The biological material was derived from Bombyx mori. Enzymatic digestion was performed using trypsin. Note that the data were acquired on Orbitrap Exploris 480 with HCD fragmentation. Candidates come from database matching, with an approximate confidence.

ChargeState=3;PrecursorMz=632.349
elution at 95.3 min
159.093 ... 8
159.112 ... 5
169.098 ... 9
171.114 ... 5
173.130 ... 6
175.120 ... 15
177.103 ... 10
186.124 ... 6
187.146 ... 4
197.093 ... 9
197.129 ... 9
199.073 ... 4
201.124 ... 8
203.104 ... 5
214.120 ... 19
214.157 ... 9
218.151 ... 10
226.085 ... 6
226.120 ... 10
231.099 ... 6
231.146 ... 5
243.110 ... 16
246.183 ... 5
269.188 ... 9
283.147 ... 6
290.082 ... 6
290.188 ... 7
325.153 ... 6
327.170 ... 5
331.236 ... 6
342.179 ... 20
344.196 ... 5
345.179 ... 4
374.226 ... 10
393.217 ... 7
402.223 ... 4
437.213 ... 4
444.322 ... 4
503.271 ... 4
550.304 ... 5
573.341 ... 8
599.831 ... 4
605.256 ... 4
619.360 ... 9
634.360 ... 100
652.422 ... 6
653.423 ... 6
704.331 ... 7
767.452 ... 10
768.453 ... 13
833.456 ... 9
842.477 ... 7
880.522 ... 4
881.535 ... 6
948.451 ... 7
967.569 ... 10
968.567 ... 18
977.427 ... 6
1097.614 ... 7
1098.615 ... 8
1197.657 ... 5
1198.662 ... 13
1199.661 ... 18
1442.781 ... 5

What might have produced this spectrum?
VNQIGSVTESIDAHLLAK - high

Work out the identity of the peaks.
a2 186.12, b2-NH3 197.09, y2-NH3 201.12, b2 214.12, y2 218.15, b3-NH3 325.15, y3 331.24, b3 342.18, internal GSVT 345.18, y4 444.32, y6 652.42, y7 767.45, y9 967.57, y11 1197.66

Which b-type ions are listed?
b2 and b3.

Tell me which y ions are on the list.
y2, y3, y4, y6, y7, y9 and y11.